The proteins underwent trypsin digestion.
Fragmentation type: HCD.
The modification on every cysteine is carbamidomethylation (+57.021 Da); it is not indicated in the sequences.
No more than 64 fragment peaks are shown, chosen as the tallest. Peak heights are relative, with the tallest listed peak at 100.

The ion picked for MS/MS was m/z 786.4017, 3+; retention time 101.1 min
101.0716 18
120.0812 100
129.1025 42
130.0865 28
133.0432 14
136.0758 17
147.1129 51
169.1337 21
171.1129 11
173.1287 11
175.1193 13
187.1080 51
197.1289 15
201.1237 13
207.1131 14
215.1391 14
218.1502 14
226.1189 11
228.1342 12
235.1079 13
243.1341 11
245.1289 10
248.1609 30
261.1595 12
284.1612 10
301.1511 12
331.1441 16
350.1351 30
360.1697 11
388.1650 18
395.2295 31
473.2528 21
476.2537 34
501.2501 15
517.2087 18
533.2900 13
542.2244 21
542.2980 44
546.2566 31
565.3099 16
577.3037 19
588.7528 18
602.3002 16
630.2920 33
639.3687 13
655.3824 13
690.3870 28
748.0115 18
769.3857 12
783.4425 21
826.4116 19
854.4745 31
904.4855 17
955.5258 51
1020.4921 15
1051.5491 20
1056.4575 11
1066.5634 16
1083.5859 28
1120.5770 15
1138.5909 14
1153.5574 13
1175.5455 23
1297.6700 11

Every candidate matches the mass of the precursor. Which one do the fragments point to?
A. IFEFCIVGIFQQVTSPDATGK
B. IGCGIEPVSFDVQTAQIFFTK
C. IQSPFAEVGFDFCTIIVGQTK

The answer is B.

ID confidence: 99%
Fragment ions: {"101.0716": "immonium Q", "120.0812": "immonium F", "129.1025": "y1-18", "130.0865": "y1-17", "133.0432": "immonium C(cam)", "147.1129": "y1", "169.1337": "internal PV-28", "171.1129": "b2", "187.1080": "internal VS", "197.1289": "internal PV", "207.1131": "internal SF-28", "215.1391": "internal IE-28", "228.1342": "internal VQ", "235.1079": "internal SF", "243.1341": "internal IE", "248.1609": "y2", "261.1595": "internal IF", "284.1612": "internal PVS", "301.1511": "internal QTA", "331.1441": "b3", "350.1351": "internal SFD", "360.1697": "a4", "388.1650": "b4", "395.2295": "y3", "473.2528": "a5", "501.2501": "b5", "533.2900": "y9-18^2+", "542.2980": "y4", "546.2566": "internal PVSFD", "602.3002": "a6", "630.2920": "b6", "655.3824": "y5", "783.4425": "y6", "826.4116": "b8", "854.4745": "y7", "955.5258": "y8", "1066.5634": "y9-17", "1083.5859": "y9", "1175.5455": "b11", "1297.6700": "y11"}